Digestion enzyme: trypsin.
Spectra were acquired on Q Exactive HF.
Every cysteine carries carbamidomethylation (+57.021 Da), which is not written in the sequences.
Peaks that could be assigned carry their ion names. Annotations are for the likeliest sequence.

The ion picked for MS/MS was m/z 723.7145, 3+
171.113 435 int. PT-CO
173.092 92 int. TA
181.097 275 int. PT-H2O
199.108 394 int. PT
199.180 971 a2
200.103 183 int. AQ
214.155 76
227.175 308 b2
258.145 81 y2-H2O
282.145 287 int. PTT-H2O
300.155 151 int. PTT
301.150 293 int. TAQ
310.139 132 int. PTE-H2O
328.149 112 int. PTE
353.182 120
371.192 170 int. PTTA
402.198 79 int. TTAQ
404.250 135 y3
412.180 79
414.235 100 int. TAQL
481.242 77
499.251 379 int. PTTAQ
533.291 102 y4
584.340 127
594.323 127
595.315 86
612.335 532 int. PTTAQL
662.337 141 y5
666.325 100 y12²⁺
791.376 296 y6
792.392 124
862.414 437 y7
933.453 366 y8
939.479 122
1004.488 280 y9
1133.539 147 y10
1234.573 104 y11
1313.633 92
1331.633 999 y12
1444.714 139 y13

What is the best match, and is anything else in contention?
ILPTTAQLPTEAAAEEEKEK
Assignment confidence: almost certain, 99%

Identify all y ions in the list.
y3, y4, y5, y6, y7, y8, y9, y10, y11, y12 and y13.

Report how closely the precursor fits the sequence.
The calculated m/z comes out at 723.7144, for an error of +0.2 ppm.

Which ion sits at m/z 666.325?
It is y12²⁺ at m/z 666.325: the last 12 residues (PTEAAAEEEKEK), charge 2+.